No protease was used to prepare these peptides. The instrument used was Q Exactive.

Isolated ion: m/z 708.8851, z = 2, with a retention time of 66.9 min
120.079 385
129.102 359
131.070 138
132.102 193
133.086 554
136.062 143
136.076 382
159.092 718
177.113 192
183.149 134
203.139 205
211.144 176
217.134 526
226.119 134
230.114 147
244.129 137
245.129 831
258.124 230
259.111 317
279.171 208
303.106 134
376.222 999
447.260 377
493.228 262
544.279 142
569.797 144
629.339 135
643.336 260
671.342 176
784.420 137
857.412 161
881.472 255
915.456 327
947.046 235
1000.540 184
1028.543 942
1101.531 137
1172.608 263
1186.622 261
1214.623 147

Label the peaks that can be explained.
* 120.08 = F immonium
* 132.10 = y1
* 159.09 = W immonium
* 183.15 = internal PI-CO
* 203.14 = y2
* 211.14 = internal PI
* 217.13 = a2
* 245.13 = b2
* 258.12 = internal WA
* 544.28 = b5
* 643.34 = b11++
* 915.46 = b8
* 1028.54 = b9
* 1186.62 = a10
* 1214.62 = b10

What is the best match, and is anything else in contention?
FPIGEKQDIWAL (99%)

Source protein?
Cyclin-G-associated kinase (GAK, O14976), residues 238 to 249.

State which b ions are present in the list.
b2, b5, b8, b9, b10 and b11.

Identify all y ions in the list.
y1 and y2.